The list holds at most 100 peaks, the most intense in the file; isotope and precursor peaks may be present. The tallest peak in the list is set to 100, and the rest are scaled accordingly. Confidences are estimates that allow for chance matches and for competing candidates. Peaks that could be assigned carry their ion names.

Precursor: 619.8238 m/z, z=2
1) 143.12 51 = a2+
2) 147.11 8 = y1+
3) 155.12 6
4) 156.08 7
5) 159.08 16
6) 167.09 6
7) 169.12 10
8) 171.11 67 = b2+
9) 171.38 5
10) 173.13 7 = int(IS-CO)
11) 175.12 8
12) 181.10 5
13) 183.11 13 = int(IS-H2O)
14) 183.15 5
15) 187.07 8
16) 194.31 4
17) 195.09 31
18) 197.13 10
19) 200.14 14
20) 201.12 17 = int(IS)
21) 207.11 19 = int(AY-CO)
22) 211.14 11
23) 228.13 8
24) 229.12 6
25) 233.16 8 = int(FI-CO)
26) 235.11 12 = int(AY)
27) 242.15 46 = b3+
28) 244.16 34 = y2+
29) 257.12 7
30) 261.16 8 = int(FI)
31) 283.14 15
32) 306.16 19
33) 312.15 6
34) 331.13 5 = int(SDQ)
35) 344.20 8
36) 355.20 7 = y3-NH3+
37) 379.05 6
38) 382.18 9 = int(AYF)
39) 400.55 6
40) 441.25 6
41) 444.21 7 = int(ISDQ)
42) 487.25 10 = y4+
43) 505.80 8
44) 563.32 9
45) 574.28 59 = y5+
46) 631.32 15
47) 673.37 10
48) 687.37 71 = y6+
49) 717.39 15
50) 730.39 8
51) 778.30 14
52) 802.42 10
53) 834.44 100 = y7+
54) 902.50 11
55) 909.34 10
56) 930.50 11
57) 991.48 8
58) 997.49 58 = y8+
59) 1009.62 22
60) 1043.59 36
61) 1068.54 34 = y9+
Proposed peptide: GLAYFISDQPK, high
Monoisotopic mass: 1237.6343 Da; Precursor mass error: -1.0 ppm; Share of listed intensity explained: 61%; Residues the ladder does not order: G1-L2, D8-Q9

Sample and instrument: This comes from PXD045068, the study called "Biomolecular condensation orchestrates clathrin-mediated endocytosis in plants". Taxonomy: Arabidopsis thaliana. Conditions of this sample: strain: PSB-D; material: cell suspension culture. The sample was digested using trypsin. The mass spectrometer was Q Exactive.